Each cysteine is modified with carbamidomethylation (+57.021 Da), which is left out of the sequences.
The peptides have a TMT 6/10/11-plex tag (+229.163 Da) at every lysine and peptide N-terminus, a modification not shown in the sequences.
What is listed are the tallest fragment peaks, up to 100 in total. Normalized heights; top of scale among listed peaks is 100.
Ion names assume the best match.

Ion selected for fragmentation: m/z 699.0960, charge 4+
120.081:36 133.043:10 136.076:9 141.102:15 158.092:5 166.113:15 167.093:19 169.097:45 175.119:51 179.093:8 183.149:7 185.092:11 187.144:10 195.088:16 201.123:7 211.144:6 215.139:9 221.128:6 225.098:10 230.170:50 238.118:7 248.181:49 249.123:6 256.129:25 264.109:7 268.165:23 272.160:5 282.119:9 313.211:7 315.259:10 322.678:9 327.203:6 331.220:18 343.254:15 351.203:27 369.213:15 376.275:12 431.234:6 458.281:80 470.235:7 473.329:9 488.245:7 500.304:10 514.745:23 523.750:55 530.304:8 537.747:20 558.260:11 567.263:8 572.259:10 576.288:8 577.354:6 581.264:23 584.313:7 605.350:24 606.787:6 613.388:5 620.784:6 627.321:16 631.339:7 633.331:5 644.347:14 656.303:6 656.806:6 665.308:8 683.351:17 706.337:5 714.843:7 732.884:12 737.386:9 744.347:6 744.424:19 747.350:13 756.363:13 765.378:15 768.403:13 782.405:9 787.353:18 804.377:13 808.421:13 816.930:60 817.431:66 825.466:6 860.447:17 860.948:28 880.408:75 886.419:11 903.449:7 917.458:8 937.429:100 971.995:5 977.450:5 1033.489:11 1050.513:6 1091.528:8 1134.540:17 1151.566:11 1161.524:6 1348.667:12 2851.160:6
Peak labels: 175.119 = y1 | 331.220 = y2 | 166.113 = y2 2+ | 644.347 = y5 | 322.678 = y5 2+ | 804.377 = y6 | 903.449 = y7 | 1050.513 = y8 | 1151.566 = y9 | 576.288 = y9 2+ | 683.351 = y11 2+ | 732.884 = y12 2+ | 768.403 = y13 2+ | 816.930 = y14 2+ | 860.447 = y15 2+ | 343.254 = b1 | 458.281 = b2 | 605.350 = b3 | 765.378 = b4 | 880.408 = b5 | 937.429 = b6 | 537.747 = b7 2+ | 1161.524 = b8 | 581.264 = b8 2+ | 665.308 = b10 2+ | 714.843 = b11 2+ | 158.092 = y1-NH3 | 313.211 = y2-H2O | 627.321 = y5-NH3 | 787.353 = y6-NH3 | 886.419 = y7-NH3 | 1033.489 = y8-NH3 | 1134.540 = y9-NH3 | 1348.667 = y11-NH3 | 808.421 = y14-NH3 2+ | 572.259 = b8-H2O 2+ | 620.784 = b9-H2O 2+ | 656.303 = b10-H2O 2+ | 756.363 = b12-H2O 2+ | 315.259 = a1 | 577.354 = a3 | 737.386 = a4 | 141.102 = PA-CO internal | 167.093 = GH-CO internal | 169.097 = PA internal | 185.092 = SP internal | 187.144 = TI-CO internal | 195.088 = GH internal | 201.123 = VT internal | 215.139 = TI internal | 221.128 = TF-CO internal | 225.098 = HS internal | 238.118 = SPA-H2O internal | 249.123 = TF internal | 256.129 = SPA internal | 264.109 = GHS-H2O internal | 268.165 = PAV internal | 272.160 = AVT internal | 282.119 = GHS internal | 369.213 = PAVT internal | 470.235 = PSER internal | 120.081 = imm F | 133.043 = imm C(cam) | 230.170 = cleaved tag | 656.806 = b10-H2O 2+ M+1 | 817.431 = y14 2+ M+1 | 860.948 = y15 2+ M+1
Candidate peptides:
- LDFCDGHSPAVTITFVCPSERR, probability 99%
PTMs: only the fixed ones; Formula: C118[13C]4H190N33[15N]O37S2; Monoisotopic mass: 2792.3577 Da; Error: -1.0 ppm; Intensity explained: 77%; Bond coverage: 18 of 21; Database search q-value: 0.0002; Organism: Homo sapiens; Precursor neutral mass: 2792.355 Da

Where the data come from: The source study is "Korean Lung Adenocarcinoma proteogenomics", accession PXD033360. Biological source: Homo sapiens. Recorded for this sample: material: lung tissue; clinical group: never-smoker lung adenocarcinoma without EGFR or ALK alteration; extract: tryptic peptides, high-pH reversed-phase fraction, global proteome; fraction: 1. The enzyme used for digestion was trypsin. Acquisition: HCD on Q Exactive.